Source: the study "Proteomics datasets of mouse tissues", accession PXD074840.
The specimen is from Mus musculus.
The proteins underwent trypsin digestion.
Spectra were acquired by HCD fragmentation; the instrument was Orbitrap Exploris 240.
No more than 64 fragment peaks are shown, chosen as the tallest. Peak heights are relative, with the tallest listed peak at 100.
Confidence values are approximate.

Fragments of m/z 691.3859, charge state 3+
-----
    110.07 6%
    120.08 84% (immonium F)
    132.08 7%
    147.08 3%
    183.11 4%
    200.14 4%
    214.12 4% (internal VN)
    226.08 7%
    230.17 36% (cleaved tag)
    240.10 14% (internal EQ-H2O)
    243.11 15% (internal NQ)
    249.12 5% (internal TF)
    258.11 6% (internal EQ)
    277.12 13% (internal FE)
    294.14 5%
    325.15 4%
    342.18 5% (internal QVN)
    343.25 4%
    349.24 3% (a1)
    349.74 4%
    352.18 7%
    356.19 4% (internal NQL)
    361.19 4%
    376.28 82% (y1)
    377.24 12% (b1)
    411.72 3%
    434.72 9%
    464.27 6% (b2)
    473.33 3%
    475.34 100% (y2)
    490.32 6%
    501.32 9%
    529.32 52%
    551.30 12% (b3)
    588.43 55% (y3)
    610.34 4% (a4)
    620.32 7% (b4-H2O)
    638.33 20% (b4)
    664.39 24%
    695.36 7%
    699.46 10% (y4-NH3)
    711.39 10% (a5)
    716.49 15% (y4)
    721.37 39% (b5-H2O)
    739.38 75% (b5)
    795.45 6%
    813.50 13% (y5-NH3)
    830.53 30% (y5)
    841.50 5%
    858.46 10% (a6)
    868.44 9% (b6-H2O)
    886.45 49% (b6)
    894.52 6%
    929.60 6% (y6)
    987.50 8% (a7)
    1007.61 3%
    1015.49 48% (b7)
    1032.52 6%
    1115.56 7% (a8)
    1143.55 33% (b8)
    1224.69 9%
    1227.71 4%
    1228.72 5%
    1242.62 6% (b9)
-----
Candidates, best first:
1. [TMT6plex]-FSSSTFEQVNQLVK[TMT6plex] (confidence 99%)
Modifications: a TMT 6/10/11-plex tag on the N-terminus and a TMT 6/10/11-plex tag on K14; Calculated monoisotopic mass: 2071.1356 Da; Matched intensity: 80%; Neutral mass: 2071.136 Da; Order not shown by the fragments: none